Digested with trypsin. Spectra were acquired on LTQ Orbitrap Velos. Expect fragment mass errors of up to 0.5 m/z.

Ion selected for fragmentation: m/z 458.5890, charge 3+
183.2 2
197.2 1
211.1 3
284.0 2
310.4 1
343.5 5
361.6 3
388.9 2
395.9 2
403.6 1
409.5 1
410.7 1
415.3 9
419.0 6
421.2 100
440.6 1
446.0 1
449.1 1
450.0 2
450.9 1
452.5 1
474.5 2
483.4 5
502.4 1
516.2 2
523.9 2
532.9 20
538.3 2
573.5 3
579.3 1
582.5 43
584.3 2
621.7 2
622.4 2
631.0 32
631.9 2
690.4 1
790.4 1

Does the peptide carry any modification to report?
None to report.

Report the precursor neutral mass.
1372.745 Da, where the mass equals 3 times (m/z − 1.00728).

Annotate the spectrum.
211.1 (b2), 361.6 (y6^2), 395.9 (b7^2), 415.3 (y11-18^3 or y11-17^3), 419.0 (y7^2), 421.2 (y11^3), 483.4 (y8^2), 532.9 (y9^2), 573.5 (y10-18^2), 582.5 (y10^2), 584.3 (y5), 631.0 (y11^2)

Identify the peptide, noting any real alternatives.
LPVVEDHQLPAR [99%]